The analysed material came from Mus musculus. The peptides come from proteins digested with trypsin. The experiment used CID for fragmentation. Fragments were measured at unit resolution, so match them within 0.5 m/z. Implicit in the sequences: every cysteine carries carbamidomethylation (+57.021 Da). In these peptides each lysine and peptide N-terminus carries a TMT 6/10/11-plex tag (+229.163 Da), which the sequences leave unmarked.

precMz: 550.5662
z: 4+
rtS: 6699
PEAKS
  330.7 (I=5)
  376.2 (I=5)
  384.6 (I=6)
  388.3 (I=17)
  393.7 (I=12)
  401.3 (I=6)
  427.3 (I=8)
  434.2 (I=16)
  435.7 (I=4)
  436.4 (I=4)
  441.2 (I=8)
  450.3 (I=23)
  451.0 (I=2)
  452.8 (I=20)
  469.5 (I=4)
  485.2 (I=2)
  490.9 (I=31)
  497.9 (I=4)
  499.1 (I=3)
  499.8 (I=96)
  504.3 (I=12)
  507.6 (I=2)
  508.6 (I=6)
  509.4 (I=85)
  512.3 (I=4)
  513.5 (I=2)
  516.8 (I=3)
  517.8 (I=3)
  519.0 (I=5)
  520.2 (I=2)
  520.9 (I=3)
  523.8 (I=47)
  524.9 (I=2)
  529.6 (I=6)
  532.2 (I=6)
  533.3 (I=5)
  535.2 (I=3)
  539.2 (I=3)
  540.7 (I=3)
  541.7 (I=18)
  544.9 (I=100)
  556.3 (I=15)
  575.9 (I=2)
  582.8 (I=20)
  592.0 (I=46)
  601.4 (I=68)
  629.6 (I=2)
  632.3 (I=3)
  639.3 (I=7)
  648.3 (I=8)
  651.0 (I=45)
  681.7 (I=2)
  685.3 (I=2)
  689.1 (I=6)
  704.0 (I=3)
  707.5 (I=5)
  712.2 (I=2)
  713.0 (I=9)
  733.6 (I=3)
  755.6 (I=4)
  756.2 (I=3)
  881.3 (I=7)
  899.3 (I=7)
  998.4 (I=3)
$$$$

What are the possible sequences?
SSLDGPIVLAIEDFHK
How sure: 0.99
Next best: none found

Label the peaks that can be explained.
- y(7)++, 544.9
- b(8)++, 499.8
- y(6)++, 509.4
- y(8)++, 601.4
- b(10)++, 592.0
- y(9)++, 651.0
- b(8)-H2O++, 490.9
- b(7)++, 450.3
- y(5)++, 452.8
- b(10)-H2O++, 582.8
- y(4)++, 388.3
- y(9)+++, 434.2
- b(9)++, 556.3
- y(11)+++, 504.3
- b(6)++, 393.7
- b(12)++, 713.0
- y(10)++, 707.5
- b(4), 632.3
- b(8), 998.4

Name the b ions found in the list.
b4, b6, b7, b8, b9, b10 and b12.

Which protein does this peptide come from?
Cytoplasmic FMR1-interacting protein 2 (Cyfip2, Q5SQX6), residues 581 to 596.

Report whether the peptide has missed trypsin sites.
No missed sites.